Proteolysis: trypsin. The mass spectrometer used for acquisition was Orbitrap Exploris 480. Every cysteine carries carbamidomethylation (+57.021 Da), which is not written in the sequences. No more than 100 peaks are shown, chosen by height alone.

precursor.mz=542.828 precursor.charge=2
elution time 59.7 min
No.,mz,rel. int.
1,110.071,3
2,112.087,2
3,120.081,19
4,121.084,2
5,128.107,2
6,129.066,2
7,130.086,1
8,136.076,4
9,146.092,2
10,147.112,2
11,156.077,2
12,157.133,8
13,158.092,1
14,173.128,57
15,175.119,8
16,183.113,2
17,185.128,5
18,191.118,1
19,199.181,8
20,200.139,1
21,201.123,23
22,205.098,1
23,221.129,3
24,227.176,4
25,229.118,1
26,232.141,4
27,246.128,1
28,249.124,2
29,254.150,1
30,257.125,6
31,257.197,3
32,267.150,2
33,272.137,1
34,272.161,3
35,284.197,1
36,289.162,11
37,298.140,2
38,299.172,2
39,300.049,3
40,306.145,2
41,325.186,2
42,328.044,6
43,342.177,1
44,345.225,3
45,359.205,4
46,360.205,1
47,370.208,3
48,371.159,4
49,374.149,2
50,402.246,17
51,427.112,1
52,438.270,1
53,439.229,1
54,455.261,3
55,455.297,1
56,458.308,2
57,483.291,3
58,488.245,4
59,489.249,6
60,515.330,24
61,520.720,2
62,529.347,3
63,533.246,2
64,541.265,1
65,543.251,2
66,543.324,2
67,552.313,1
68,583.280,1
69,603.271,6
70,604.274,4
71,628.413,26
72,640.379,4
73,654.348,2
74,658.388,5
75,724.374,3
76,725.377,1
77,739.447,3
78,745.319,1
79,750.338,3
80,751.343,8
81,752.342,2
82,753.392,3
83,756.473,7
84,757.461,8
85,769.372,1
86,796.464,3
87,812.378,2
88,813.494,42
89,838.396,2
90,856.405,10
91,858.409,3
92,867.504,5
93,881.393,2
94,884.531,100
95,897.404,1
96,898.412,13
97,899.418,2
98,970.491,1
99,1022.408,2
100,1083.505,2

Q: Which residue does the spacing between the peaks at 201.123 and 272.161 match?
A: The residue mass of alanine (A) is 71.037, which matches the gap of 71.038.

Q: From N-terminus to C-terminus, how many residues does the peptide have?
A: 11 residues in total.

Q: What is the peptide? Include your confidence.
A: SIAGQLLIGGR [99%]

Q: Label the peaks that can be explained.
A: 112.087 -> Imm-R-NH3, 129.066 -> int AG, 158.092 -> y1-NH3, 173.128 -> a2, 175.119 -> y1, 183.113 -> b2-H2O, 199.181 -> int LL-CO, 201.123 -> b2, 227.176 -> int LL, 232.141 -> y2, 254.150 -> b3-H2O, 257.125 -> int AGQ, 272.137 -> y3-NH3, 272.161 -> b3, 284.197 -> int LIG, 289.162 -> y3, 299.172 -> int GQL, 370.208 -> int IAGQ, 402.246 -> y4, 439.229 -> b5-H2O, 515.330 -> y5, 552.313 -> b6-H2O, 628.413 -> y6, 739.447 -> y7-NH3, 756.473 -> y7, 796.464 -> y8-NH3, 813.494 -> y8, 867.504 -> y9-NH3, 884.531 -> y9
Apparently also in the isolation window: ALFFDEPSR, charge 2, m/z 541.27; its peaks: 185.128 -> b2, 359.205 -> y3, 488.245 -> y4, 603.271 -> y5, 750.338 -> y6